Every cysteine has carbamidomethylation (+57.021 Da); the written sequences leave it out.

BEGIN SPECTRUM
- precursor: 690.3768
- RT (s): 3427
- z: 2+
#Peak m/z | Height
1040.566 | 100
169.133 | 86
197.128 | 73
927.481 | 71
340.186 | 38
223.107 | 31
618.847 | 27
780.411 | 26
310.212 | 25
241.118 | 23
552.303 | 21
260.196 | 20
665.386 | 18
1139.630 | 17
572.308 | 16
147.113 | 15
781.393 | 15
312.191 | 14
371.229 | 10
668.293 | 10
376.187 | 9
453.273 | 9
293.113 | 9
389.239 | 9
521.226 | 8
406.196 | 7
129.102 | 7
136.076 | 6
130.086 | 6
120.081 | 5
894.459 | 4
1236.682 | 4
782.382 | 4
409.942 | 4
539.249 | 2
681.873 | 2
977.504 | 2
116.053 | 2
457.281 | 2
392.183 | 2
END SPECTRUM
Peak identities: y1 +K = 147.11, y2 +I = 260.20, y3 +E = 389.24, y4 +Y = 552.30, y5 +I = 665.39, y6 +D = 780.41, y7 +F = 927.48, y8 +L = 1040.57, y9 +V = 1139.63, y10 +P = 1236.68, y10++ = 618.85, b2 +(+42.01)-TP = 241.12, b3 +V = 340.19, b4 +L = 453.27, y1-H2O = 129.10, y1-NH3 = 130.09, y3-H2O = 371.23, b2-H2O = 223.11, a3 = 312.19, internal PV-CO = 169.13, internal PV = 197.13, internal YE = 293.11, internal PVL = 310.21, internal LFD = 376.19, internal DIY = 392.18, internal IYE = 406.20, internal PVLF = 457.28, internal DIYE = 521.23, internal FDIY = 539.25, internal PVLFD = 572.31, imm. F = 120.08, imm. Y = 136.08
Plausible peptides:
- (+42.01)-TPVLFDIYEIK, 99%
Cleavages seen: 10 of 10 | From protein: Annexin A11 (ANXA11, P50995) | Observed mass: 1378.739 Da

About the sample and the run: Sampled organism(s): Homo sapiens. Digestion: trypsin. The fragments were produced by HCD.